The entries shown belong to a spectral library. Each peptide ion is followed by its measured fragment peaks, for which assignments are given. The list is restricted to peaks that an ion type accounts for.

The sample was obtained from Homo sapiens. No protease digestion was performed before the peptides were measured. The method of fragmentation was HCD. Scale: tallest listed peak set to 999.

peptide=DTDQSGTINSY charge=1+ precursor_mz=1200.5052
pic 215.139 / 94 (int. TI)
pic 332.107 / 92 (b3)
pic 383.157 / 120 (y3)
pic 460.168 / 94 (b4)
pic 519.208 / 97 (a5)
pic 547.198 / 140 (b5)
pic 604.221 / 87 (b6)
pic 637.284 / 173 (y6-NH3)
pic 654.310 / 177 (y6)
pic 687.258 / 608 (b7-H2O)
pic 688.245 / 122 (b7-NH3)
pic 705.269 / 424 (b7)
pic 723.333 / 78 (y7-H2O)
pic 724.314 / 181 (y7-NH3)
pic 741.339 / 189 (y7)
pic 800.342 / 999 (b8-H2O)
pic 818.351 / 464 (b8)
pic 914.388 / 111 (b9-H2O)
pic 915.366 / 119 (b9-NH3)
pic 932.395 / 68 (b9)
pic 1001.419 / 121 (b10-H2O)
pic 1002.403 / 82 (b10-NH3)
pic 1019.426 / 423 (b10)
pic 1182.484 / 229 (parent-H2O)
Confidence: near certain